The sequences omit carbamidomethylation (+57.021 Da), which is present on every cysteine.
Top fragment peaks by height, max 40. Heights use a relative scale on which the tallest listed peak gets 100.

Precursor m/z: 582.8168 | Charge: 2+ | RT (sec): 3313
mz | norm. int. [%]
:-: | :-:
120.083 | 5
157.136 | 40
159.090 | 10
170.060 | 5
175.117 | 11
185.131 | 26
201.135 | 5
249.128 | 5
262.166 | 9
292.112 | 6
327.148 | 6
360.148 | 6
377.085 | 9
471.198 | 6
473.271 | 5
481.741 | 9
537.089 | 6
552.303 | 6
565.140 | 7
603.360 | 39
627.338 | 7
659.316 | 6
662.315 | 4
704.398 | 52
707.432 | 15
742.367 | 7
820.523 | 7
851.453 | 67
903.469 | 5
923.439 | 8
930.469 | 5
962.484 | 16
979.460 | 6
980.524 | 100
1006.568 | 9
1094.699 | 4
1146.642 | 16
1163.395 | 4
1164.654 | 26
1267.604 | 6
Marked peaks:
* 175.117 = y1+ +R
* 704.398 = y6+
* 851.453 = y7+ +F
* 980.524 = y8+ +E
* 185.131 = b2+ +AL
* 903.469 = b8+
* 962.484 = y8-H2O+
* 157.136 = a2+
* 120.083 = imm(F)
Best match: ALEFTELVSR
Probability correct: 0.95
Chemical formula: C52H85N13O17
Mass error: +0.4 ppm
Explained intensity: 54%
Backbone bonds with an ion: 5 of 9
Stretches of unproven order: A1-L2, T5-V8

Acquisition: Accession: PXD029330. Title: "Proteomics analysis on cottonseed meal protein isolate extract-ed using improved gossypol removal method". Species of origin: Gossypium hirsutum. Recorded for this sample: material: cottonseed meal protein isolate; treatment: gossypol removal (phosphoric acid in ethanol). Enzyme used for proteolysis: trypsin. Run on TripleTOF 6600.